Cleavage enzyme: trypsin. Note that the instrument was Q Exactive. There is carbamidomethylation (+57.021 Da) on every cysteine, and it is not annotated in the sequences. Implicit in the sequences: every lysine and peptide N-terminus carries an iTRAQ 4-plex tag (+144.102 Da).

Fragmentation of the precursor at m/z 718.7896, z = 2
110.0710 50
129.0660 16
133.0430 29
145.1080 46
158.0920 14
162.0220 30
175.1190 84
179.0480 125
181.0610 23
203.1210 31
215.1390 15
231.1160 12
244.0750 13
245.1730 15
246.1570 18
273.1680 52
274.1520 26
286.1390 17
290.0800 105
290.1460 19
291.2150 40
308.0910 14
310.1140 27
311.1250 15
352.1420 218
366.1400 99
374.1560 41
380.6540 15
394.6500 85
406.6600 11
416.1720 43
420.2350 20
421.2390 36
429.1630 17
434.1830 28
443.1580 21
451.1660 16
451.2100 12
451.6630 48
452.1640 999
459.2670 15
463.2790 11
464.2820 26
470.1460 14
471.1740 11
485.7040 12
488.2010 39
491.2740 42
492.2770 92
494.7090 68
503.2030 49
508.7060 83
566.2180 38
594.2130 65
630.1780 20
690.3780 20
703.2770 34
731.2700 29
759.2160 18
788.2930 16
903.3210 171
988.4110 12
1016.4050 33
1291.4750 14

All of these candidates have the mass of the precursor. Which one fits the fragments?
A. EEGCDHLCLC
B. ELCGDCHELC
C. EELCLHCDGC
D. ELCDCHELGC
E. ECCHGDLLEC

ECCHGDLLEC, listed as E. b and y ion matches: 3 for A, 4 for B, 2 for C, 2 for D and 12 for E.

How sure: confident, 99%
Matched peaks: 110.0710 -> immonium H; 133.0430 -> immonium C(cam); 145.1080 -> cleaved tag; 179.0480 -> y1; 246.1570 -> a1; 274.1520 -> b1; 286.1390 -> internal GDL; 290.0800 -> y2-H2O; 308.0910 -> y2; 310.1140 -> internal HGD; 394.6500 -> b5^2; 416.1720 -> b2-H2O; 434.1830 -> b2; 443.1580 -> b6-H2O^2; 452.1640 -> b6^2; 470.1460 -> internal CHGD; 508.7060 -> b7^2; 566.2180 -> a3; 594.2130 -> b3; 703.2770 -> a4; 731.2700 -> b4; 788.2930 -> b5; 903.3210 -> b6; 988.4110 -> a7; 1016.4050 -> b7